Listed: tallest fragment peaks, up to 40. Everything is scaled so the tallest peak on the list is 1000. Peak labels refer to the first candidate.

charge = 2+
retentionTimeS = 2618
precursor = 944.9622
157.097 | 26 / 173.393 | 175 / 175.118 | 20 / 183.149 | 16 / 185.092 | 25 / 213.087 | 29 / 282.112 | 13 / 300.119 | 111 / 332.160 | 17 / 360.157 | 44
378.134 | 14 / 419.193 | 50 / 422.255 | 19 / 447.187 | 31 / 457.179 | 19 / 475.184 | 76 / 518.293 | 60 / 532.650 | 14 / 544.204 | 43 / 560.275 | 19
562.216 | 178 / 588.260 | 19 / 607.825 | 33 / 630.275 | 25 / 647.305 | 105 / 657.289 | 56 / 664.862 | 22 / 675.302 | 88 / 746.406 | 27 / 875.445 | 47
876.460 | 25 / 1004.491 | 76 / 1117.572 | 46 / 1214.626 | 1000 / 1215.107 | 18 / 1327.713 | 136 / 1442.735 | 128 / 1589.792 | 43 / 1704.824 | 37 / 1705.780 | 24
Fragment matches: [(157.10, "a2"), (175.12, "y1"), (185.09, "b2"), (213.09, "internal-PD"), (282.11, "b3-H2O"), (300.12, "b3"), (360.16, "internal-PDF"), (419.19, "a4"), (447.19, "b4"), (475.18, "internal-PDFD"), (518.29, "y4"), (544.20, "b5-H2O"), (562.22, "b5"), (607.83, "y10++"), (647.31, "a6"), (657.29, "b6-H2O"), (675.30, "b6"), (746.41, "y6"), (875.45, "y7"), (1004.49, "y8"), (1117.57, "y9"), (1214.63, "y10"), (1327.71, "y11"), (1442.74, "y12"), (1589.79, "y13"), (1704.82, "y14")]
Putative IDs:
  SPDFDLPIEELDLTER (confidence 99%)
Precursor mass error: -0.2 ppm | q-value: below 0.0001 | Taxon: Ferrimicrobium acidiphilum | Precursor neutral mass: 1887.910 Da | Stretches of unproven order: S1-P2, L11-D12, L13-E15

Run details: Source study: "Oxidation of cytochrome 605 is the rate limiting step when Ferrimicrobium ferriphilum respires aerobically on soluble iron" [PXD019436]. organism=Ferrimicrobium acidiphilum DSM 19497. Conditions of this sample: run type: fraction series; strain: DSM 19497; material: cells; fraction: basic reverse phase fraction 07. The proteins had been digested by trypsin. Fragmentation: HCD; instrument: Orbitrap Fusion.